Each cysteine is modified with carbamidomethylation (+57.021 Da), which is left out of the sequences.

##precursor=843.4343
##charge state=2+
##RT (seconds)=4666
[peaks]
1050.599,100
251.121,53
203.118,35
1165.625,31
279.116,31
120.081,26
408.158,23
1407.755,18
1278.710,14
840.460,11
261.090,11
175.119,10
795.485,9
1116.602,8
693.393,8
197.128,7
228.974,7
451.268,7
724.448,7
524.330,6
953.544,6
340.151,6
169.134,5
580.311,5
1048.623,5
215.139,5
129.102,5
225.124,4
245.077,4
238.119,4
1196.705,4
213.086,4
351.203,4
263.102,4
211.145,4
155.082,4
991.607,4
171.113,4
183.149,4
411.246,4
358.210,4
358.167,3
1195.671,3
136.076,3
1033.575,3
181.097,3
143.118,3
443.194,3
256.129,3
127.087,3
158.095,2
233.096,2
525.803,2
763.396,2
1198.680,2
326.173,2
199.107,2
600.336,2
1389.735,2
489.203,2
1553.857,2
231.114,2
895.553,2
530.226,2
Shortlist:
  FMEIDPLFLEYLR [confident, 99%]
PTMs: none; Chemical formula: C81H120N16O21S; Intensity explained: 68%; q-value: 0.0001; Neutral mass: 1684.854 Da; Residues whose order the peaks leave open: F1-M2, Y11-L12
Matched peaks: 120.081 Imm-F | 136.076 Imm-Y | 158.095 y1-NH3 | 175.119 y1 | 183.149 internal PL-CO | 211.145 internal PL | 213.086 internal DP | 233.096 internal ME-CO | 251.121 a2 | 261.090 internal ME | 279.116 b2 | 326.173 internal IDP | 358.210 internal PLF | 408.158 b3 | 451.268 y3 | 489.203 internal MEID | 525.803 y8 2+ | 580.311 y4 | 600.336 internal PLFLE | 693.393 y5 | 840.460 y6 | 953.544 y7 | 1033.575 y8-NH3 | 1050.599 y8 | 1165.625 y9 | 1278.710 y10 | 1389.735 y11-H2O | 1407.755 y11

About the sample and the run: Recorded for this sample: organism: Metallosphaera javensis; material: whole cells; treatment: none (host monoculture). enzyme=trypsin. Instrument: Orbitrap Exploris 480 (fragmentation by HCD).